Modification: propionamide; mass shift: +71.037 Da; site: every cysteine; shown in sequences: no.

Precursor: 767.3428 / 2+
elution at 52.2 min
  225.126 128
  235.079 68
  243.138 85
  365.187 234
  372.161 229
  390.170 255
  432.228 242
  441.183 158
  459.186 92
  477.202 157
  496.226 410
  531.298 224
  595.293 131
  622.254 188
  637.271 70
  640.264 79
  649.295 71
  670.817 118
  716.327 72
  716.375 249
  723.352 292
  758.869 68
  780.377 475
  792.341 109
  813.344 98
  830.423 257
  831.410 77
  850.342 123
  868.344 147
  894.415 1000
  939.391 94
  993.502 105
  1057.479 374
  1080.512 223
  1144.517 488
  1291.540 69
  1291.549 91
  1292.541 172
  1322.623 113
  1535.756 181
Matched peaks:
- 365.187: y3 +AM[Oxidation]K
- 496.226: y4 +M
- 595.293: y5 +V
- 723.352: y7 +GA
- 780.377: y8 +G
- 894.415: y9 +N
- 1057.479: y10 +Y
- 1144.517: y11 +S
- 1291.549: y12 +M[Oxidation]
- 243.138: b2 +[Acetyl]-SI
- 390.170: b3 +M[Oxidation]
- 477.202: b4 +S
- 640.264: b5 +Y
- 868.344: b8 +NGG
- 939.391: b9 +A
- 432.228: y4-CH4SO
- 531.298: y5-CH4SO
- 716.375: y8-CH4SO
- 830.423: y9-CH4SO
- 1080.512: y11-CH4SO
- 637.271: y12-H2O++
- 225.126: b2-H2O
- 372.161: b3-H2O
- 459.186: b4-H2O
- 622.254: b5-H2O
- 850.342: b8-H2O
Call: [Acetyl]-SIM[Oxidation]SYNGGAVMAM[Oxidation]K
Certainty: probable, 95%
Modifications: acetylation on the N-terminus, oxidation on M3 and oxidation on M13; Molecular formula: C63H104N16O22S3; Theoretical neutral mass: 1532.6673 Da; Explained intensity: 81%; Cleavages seen: 10 of 13; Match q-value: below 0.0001; Protein's organism: Homo sapiens; Measured neutral mass: 1532.671 Da

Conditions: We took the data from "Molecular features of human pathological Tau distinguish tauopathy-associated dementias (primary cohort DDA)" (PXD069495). In terms of species, the sample is from Homo sapiens. Proteolysis was carried out with trypsin. Instrument used: timsTOF Pro.